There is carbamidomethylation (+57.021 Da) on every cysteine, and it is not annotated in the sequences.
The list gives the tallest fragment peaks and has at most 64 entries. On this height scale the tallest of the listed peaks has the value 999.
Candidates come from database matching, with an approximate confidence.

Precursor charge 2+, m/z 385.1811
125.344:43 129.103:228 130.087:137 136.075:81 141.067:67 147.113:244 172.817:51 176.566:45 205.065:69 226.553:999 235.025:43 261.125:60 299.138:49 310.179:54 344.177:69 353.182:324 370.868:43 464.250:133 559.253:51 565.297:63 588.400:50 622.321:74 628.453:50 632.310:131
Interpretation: M(+15.99)GTGPYK 99%
Calculated mass: 768.3476 Da
Mass error: +0.0 ppm
Cleavages seen: 5 of 6
Protein's organism: Fervidobacterium gondwanense
Measured neutral mass: 768.348 Da
Specificity: one end was not made by the enzyme
Order not fixed by the main ion series: G4-P5
Peaks accounted for: {"147.113": "y1", "310.179": "y2", "464.250": "y4", "565.297": "y5", "622.321": "y6", "205.065": "b2", "129.103": "y1-H2O", "130.087": "y1-NH3", "141.067": "b2-CH4SO", "299.138": "b4-CH4SO", "559.253": "b6-CH4SO", "353.182": "precursor-CH4SO^2+", "136.075": "imm Y"}

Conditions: Taxon: Fervidobacterium gondwanense DSM 13020. Conditions of this sample: strain: DSM 13020; genome: CP126501. The peptides result from digestion with trypsin. These spectra were measured on Orbitrap Exploris 480.